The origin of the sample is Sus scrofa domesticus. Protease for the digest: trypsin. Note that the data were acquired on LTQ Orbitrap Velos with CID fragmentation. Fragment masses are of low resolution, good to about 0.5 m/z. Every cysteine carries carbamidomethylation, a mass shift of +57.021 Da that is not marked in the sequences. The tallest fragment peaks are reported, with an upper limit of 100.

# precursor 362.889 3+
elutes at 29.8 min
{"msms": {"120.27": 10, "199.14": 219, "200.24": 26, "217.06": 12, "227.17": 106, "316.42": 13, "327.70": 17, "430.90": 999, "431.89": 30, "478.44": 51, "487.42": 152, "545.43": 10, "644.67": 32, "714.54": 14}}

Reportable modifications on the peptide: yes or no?
No, nothing to report.

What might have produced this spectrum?
1) LISEVIREK | 99%

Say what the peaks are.
199.14 -> a2 | 227.17 -> b2 | 430.90 -> y7 2+ | 478.44 -> y8-H2O 2+ | 487.42 -> y8 2+ | 545.43 -> y4 | 644.67 -> y5

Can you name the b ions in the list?
b2.

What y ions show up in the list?
y4, y5, y7 and y8.

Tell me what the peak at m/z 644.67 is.
m/z: 644.67 | Ion: y5 | Description: the last 5 residues (VIREK), charge 1+

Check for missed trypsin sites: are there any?
1 missed, following R7.